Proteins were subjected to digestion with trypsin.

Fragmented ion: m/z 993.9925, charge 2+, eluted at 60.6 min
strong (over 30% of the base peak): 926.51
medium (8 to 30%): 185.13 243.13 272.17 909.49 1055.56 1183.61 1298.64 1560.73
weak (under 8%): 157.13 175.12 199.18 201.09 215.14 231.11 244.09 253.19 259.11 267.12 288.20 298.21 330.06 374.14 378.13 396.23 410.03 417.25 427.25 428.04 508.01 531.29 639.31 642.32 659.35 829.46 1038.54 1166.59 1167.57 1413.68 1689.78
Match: ALLEFDDQEPGLQNEIR (prob. 0.99)
Calculated monoisotopic mass: 1985.9694 Da; Error: +0.5 ppm; Share of listed intensity explained: 85%; Cleavages seen: 14 of 16; Measured neutral mass: 1985.970 Da; Residues the ladder does not order: A1-L2, G11-L12
Ion assignments: 926.51 y8, 185.13 b2, 1183.61 y10, 1055.56 y9, 243.13 int. LE, 1560.73 y13, 909.49 y8-NH3, 1298.64 y11, 175.12 y1, 298.21 b3, 157.13 a2, 288.20 y2, 659.35 y5, 531.29 y4, 1166.59 y10-NH3, 1413.68 y12, 215.14 int. LE-CO, 427.25 b4, 829.46 y7, 639.31 int. PGLQNE, 1038.54 y9-NH3, 244.09 int. DQ, 417.25 y3, 378.13 int. FDD, 642.32 y5-NH3, 396.23 int. PGLQ, 1689.78 y14